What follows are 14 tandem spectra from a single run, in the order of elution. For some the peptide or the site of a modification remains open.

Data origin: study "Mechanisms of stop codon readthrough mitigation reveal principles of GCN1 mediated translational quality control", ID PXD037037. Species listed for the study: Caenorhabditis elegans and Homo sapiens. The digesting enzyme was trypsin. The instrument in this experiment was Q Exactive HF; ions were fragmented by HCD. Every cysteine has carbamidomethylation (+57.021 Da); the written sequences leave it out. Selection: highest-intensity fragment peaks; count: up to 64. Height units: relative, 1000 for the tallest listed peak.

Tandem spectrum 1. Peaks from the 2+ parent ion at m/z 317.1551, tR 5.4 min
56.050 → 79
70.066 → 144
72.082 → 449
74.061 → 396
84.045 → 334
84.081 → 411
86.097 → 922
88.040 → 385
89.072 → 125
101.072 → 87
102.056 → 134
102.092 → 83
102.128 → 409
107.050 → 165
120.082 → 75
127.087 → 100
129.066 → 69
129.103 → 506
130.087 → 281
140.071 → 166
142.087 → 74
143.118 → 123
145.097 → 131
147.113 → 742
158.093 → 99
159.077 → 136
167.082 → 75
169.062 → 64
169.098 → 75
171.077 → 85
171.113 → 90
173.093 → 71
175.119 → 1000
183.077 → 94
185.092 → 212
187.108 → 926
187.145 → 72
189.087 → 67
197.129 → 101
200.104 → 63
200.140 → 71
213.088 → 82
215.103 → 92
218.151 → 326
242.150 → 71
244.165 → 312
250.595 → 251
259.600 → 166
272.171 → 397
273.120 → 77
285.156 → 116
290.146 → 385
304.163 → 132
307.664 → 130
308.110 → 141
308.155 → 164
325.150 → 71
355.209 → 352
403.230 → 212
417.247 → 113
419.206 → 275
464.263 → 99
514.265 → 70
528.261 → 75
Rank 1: SGGGMPK
Probability: 25%
Could also be: none
Observed mass: 632.296 Da
Peaks accounted for: {"70.066": "immonium P", "84.081": "immonium K-NH3", "129.103": "y1-H2O", "130.087": "y1-NH3", "147.113": "y1", "244.165": "y2", "308.155": "p-H2O++"}

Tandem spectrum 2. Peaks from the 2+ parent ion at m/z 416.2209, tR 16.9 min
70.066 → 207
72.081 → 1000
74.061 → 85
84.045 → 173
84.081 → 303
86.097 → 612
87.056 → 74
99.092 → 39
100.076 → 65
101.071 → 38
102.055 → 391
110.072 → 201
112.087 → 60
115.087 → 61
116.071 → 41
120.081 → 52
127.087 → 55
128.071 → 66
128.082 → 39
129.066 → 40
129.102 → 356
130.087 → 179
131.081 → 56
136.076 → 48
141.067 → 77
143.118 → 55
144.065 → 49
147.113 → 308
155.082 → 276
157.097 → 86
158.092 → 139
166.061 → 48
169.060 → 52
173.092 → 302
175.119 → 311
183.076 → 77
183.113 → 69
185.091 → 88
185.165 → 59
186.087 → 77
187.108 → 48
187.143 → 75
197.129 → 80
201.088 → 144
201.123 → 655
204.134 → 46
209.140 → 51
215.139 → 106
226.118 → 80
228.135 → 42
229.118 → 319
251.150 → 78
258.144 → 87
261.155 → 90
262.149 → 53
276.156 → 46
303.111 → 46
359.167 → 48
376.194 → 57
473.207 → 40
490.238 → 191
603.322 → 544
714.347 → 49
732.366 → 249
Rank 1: VELNNSR
Probability: 95%
Could also be: none
Formula: C33H58N12O13
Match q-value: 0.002
Observed mass: 830.427 Da
Order not shown by the fragments: none
Peaks accounted for: {"72.081": "immonium V", "84.045": "immonium E-H2O", "86.097": "immonium L/I", "87.056": "immonium N", "102.055": "immonium E", "112.087": "immonium R-NH3", "158.092": "y1-NH3", "175.119": "y1", "201.123": "a2", "228.135": "internal LN", "229.118": "b2", "262.149": "y2", "359.167": "y3-NH3", "376.194": "y3", "473.207": "y4-NH3", "490.238": "y4", "603.322": "y5", "714.347": "y6-H2O", "732.366": "y6"}

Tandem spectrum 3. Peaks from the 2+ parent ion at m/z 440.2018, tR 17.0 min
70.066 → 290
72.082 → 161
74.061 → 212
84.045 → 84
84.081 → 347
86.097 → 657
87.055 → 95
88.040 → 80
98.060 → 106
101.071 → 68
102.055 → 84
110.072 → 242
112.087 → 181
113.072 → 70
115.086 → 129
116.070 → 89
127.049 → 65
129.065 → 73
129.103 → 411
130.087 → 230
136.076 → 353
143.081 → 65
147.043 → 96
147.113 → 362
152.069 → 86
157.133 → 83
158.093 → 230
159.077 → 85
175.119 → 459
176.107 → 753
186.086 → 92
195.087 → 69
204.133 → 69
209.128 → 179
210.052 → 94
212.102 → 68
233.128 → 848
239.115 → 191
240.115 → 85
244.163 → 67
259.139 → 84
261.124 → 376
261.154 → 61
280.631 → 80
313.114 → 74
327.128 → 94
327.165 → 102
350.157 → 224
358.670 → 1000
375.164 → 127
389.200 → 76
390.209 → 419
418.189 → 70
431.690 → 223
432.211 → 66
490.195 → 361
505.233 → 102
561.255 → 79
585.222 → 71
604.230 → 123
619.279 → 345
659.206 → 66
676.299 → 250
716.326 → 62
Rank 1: not identified
Observed mass: 878.389 Da

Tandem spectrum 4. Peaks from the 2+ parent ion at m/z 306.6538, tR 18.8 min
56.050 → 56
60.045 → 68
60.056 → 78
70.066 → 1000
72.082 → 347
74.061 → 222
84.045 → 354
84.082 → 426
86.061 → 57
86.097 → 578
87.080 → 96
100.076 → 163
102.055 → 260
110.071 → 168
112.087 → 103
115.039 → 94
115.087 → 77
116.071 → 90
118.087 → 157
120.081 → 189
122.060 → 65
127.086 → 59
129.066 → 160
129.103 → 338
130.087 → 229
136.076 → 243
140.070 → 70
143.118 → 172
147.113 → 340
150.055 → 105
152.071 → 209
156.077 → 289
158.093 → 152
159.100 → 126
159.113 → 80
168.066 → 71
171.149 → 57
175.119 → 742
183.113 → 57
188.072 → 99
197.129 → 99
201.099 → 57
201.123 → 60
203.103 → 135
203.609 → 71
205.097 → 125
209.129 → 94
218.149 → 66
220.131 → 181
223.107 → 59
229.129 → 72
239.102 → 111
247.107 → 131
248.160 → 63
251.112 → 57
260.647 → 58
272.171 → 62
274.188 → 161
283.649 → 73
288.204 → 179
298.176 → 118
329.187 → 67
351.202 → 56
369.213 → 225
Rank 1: none found
Observed mass: 611.293 Da

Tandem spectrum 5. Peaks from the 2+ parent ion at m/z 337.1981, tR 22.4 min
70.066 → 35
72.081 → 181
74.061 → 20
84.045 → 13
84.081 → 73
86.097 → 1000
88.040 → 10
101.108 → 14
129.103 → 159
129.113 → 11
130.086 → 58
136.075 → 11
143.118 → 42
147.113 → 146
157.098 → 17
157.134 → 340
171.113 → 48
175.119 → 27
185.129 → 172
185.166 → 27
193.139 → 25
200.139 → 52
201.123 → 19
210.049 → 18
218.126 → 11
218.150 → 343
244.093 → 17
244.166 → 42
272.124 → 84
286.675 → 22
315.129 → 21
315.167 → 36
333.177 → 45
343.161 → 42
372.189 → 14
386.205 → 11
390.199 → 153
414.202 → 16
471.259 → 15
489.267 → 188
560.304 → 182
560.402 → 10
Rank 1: LAVGDAK
Probability: 98%
Could also be: none
Formula: C29H52N8O10
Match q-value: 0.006
Observed mass: 672.382 Da
Order not shown by the fragments: none
Peaks accounted for: {"72.081": "immonium V", "84.081": "immonium K-NH3", "86.097": "immonium L/I", "88.040": "immonium D", "101.108": "immonium K", "129.103": "y1-H2O", "130.086": "y1-NH3", "143.118": "internal AV-CO", "147.113": "y1", "157.098": "internal VG", "157.134": "a2", "171.113": "internal AV", "185.129": "b2", "200.139": "y2-H2O", "201.123": "y2-NH3", "218.150": "y2", "244.093": "internal GDA", "272.124": "internal VGD", "315.167": "y3-H2O", "333.177": "y3", "343.161": "internal AVGD", "372.189": "y4-H2O", "390.199": "y4", "471.259": "y5-H2O", "489.267": "y5", "560.304": "y6"}

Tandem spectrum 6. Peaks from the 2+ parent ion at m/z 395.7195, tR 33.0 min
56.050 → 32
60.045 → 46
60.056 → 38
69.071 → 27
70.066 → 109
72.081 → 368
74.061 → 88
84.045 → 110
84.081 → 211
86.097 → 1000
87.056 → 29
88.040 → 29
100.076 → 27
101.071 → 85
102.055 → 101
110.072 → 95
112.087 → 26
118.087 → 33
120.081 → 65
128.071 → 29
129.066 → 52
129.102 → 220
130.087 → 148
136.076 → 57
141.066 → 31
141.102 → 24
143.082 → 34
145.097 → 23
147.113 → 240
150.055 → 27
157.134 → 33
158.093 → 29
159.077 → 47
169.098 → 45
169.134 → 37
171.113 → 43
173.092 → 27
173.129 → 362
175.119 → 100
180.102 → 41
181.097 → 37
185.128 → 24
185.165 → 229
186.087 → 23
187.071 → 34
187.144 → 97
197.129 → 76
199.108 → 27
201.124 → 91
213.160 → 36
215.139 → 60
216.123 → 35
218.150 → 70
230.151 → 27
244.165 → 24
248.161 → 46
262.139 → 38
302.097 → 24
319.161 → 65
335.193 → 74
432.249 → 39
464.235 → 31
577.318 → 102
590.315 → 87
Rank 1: SLSAIGDK
Probability: 75%
Could also be: none
Observed mass: 789.424 Da
Peaks accounted for: {"60.045": "a1", "84.081": "immonium K-NH3", "86.097": "immonium L/I", "88.040": "immonium D", "129.102": "y1-H2O", "130.087": "y1-NH3", "147.113": "y1", "173.129": "a2", "201.124": "b2", "262.139": "y2", "319.161": "y3", "432.249": "y4", "590.315": "y6"}

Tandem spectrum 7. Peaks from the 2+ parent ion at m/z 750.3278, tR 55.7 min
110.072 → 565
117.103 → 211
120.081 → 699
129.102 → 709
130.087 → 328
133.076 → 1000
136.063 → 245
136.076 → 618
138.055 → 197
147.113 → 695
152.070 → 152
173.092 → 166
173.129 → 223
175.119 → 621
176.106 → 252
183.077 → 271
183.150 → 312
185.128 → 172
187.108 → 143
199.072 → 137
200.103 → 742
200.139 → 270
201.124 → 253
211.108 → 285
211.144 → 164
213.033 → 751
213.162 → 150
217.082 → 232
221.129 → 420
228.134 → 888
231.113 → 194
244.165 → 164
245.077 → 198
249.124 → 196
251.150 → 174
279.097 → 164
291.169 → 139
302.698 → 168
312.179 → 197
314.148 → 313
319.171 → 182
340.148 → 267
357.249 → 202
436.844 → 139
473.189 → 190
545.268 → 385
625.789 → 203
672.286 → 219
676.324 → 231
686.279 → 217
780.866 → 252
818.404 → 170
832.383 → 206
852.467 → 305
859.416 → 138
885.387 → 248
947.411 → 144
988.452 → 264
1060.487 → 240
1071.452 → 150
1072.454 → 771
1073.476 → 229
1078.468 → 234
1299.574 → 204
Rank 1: none found
Observed mass: 1498.641 Da

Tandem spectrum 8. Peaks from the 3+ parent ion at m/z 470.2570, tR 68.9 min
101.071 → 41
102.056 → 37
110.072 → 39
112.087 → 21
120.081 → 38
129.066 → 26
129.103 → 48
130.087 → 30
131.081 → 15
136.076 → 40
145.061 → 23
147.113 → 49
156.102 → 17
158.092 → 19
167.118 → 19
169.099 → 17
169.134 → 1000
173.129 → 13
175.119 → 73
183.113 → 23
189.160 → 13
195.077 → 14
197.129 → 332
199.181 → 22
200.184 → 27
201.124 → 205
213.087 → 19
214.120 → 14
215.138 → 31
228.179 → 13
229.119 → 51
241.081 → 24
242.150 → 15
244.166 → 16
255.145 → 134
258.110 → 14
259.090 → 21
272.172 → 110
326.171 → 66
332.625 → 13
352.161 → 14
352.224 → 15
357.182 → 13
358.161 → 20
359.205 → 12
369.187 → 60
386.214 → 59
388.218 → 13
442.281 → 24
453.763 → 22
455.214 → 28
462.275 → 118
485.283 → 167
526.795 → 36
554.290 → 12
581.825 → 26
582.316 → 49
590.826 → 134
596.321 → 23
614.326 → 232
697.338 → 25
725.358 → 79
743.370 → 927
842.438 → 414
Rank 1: DIQEPVREPLGR
Probability: 75%
Could also be: none
Observed mass: 1407.749 Da
Peaks accounted for: {"101.071": "immonium Q", "102.056": "immonium E", "112.087": "immonium R-NH3", "158.092": "y1-NH3", "175.119": "y1", "201.124": "a2", "229.119": "b2", "357.182": "b3", "442.281": "y4", "453.763": "y8-NH3++", "462.275": "y8++", "526.795": "y9++", "554.290": "y5-NH3", "581.825": "y10-H2O++", "582.316": "y10-NH3++", "590.826": "y10++"}

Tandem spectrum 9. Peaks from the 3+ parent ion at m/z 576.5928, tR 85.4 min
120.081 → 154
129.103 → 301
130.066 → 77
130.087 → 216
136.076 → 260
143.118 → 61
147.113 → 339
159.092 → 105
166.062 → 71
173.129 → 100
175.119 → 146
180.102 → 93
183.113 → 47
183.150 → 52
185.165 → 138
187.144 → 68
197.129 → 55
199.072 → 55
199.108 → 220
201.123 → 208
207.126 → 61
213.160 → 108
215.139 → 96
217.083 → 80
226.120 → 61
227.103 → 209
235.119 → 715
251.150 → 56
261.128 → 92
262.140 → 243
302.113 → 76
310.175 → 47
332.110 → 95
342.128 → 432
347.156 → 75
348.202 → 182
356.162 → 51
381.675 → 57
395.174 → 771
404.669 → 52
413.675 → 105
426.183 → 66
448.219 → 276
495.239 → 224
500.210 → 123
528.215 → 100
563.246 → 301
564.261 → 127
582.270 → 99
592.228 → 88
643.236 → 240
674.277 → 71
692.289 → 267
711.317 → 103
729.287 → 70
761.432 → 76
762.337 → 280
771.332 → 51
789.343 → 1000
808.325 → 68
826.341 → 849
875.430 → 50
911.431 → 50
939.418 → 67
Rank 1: not identified
Observed mass: 1726.757 Da

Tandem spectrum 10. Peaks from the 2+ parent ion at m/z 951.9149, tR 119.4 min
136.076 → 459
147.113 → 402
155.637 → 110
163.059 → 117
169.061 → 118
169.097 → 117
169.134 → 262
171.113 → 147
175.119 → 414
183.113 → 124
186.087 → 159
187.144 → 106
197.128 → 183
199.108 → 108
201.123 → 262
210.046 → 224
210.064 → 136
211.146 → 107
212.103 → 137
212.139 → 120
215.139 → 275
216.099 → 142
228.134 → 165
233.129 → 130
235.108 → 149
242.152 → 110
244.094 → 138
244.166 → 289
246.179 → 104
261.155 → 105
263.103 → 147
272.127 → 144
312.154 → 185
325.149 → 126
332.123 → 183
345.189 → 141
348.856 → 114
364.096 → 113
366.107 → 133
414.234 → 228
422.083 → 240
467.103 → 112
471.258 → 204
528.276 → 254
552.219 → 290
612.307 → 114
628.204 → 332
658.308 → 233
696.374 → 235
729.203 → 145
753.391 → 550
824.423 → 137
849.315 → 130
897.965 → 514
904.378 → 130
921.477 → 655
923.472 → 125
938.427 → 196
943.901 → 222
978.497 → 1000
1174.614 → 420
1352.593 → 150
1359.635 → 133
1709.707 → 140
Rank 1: no confident match
Observed mass: 1901.815 Da

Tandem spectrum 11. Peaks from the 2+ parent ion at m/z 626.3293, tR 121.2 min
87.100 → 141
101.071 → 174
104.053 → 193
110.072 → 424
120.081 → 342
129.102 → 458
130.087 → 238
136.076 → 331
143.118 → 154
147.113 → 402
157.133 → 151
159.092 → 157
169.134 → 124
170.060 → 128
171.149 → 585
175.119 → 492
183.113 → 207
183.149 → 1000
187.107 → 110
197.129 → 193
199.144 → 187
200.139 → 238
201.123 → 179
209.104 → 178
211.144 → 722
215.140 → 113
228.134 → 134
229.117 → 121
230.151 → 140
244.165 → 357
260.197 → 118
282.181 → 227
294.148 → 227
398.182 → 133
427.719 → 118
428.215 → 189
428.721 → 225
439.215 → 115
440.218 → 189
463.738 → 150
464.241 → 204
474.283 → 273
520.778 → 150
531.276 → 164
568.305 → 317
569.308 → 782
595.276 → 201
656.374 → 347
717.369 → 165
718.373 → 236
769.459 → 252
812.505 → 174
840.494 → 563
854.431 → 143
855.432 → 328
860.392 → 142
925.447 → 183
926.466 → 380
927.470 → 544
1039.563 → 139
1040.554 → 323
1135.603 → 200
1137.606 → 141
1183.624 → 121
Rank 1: none found
Observed mass: 1250.644 Da

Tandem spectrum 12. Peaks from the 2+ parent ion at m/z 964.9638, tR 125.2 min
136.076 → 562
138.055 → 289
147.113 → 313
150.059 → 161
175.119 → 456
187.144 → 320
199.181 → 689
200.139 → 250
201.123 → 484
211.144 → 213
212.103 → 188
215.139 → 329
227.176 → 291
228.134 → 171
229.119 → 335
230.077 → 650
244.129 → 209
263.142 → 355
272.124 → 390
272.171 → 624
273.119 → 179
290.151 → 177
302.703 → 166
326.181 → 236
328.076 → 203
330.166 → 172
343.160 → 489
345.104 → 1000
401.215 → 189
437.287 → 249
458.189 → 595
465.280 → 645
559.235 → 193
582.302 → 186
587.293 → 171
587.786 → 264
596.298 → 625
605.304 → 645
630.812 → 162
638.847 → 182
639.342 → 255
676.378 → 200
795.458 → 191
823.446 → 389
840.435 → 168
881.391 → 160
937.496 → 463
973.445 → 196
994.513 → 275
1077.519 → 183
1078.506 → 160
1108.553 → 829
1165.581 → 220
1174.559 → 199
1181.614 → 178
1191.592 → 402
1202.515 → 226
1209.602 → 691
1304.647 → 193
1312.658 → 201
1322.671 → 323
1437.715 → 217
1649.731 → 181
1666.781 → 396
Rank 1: unassigned
Observed mass: 1927.913 Da

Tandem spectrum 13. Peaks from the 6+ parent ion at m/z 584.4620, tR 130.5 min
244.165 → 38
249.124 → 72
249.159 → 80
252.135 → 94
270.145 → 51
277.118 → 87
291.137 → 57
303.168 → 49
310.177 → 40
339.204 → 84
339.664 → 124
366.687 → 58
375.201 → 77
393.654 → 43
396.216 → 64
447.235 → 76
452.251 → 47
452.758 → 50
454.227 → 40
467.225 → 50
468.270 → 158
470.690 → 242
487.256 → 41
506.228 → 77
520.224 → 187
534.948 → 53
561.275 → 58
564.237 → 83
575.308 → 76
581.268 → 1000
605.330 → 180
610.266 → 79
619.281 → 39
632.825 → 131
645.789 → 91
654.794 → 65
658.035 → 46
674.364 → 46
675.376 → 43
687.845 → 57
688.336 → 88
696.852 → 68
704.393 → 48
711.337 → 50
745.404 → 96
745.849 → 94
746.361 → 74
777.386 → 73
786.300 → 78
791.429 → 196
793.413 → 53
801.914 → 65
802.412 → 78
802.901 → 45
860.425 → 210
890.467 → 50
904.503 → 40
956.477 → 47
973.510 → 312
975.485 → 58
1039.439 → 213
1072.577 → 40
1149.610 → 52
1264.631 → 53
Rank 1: no confident match
Observed mass: 3500.728 Da

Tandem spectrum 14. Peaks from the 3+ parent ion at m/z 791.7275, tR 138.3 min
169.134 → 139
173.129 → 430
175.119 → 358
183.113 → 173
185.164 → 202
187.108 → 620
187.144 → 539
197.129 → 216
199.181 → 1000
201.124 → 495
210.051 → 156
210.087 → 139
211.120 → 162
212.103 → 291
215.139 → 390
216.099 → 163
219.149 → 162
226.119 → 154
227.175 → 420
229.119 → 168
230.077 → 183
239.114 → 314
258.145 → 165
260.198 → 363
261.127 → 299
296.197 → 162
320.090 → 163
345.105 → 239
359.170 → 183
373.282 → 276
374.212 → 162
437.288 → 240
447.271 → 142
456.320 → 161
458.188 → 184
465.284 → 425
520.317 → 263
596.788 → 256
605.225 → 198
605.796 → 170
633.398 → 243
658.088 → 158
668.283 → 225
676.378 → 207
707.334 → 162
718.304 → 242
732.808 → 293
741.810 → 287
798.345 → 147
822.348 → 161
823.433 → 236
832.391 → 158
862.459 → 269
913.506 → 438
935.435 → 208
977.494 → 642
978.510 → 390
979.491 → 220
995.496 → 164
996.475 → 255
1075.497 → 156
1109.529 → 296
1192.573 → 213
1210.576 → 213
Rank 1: unidentified
Observed mass: 2372.161 Da